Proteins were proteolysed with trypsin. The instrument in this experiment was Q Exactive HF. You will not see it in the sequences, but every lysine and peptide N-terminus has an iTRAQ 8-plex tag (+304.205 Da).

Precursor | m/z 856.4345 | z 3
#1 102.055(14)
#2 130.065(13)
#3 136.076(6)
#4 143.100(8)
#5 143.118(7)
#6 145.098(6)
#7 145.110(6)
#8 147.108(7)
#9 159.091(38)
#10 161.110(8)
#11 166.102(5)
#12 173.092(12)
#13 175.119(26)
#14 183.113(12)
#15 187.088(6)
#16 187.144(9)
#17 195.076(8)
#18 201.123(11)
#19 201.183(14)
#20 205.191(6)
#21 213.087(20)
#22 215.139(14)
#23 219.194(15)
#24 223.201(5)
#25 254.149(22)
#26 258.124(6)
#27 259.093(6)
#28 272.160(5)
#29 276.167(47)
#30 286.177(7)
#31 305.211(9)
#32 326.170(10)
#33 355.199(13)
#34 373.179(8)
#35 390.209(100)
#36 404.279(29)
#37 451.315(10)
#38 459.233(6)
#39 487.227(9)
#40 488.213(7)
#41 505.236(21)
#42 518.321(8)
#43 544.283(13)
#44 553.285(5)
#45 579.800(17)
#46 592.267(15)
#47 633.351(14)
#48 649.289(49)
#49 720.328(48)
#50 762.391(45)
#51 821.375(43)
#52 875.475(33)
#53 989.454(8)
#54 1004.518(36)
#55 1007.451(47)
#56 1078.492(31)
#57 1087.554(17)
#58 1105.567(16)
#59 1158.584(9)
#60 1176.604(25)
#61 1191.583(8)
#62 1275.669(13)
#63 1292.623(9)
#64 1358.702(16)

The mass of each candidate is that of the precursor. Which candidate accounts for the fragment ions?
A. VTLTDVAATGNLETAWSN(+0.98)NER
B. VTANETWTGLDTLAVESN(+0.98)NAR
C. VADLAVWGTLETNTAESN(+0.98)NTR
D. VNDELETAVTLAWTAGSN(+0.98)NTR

Choice D, VNDELETAVTLAWTAGSN(+0.98)NTR. How many b and y ions match? 2 for A, 2 for B, 7 for C and 21 for D.

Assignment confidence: strong
Fragment annotation:
| m/z | ion |
|---|---|
| 175.119 | y1 |
| 276.167 | y2 |
| 390.209 | y3 |
| 505.236 | y4 |
| 592.267 | y5 |
| 649.289 | y6 |
| 720.328 | y7 |
| 821.375 | y8 |
| 1007.451 | y9 |
| 1078.492 | y10 |
| 1191.583 | y11 |
| 1292.623 | y12 |
| 404.279 | b1 |
| 518.321 | b2 |
| 633.351 | b3 |
| 762.391 | b4 |
| 875.475 | b5 |
| 1004.518 | b6 |
| 1105.567 | b7 |
| 1176.604 | b8 |
| 1275.669 | b9 |
| 373.179 | y3-NH3 |
| 487.227 | y4-H2O |
| 488.213 | y4-NH3 |
| 1087.554 | b7-H2O |
| 1158.584 | b8-H2O |
| 1358.702 | b10-H2O |
| 145.098 | internal-TA-CO |
| 173.092 | internal-TA |
| 183.113 | internal-VT-H2O |
| 187.144 | internal-TL-CO |
| 201.123 | internal-VT |
| 215.139 | internal-TL |
| 254.149 | internal-TAV-H2O |
| 258.124 | internal-AW |
| 272.160 | internal-TAV |
| 286.177 | internal-TLA |
| 102.055 | imm(E) |
| 159.091 | imm(W) |
| 305.211 | intact tag |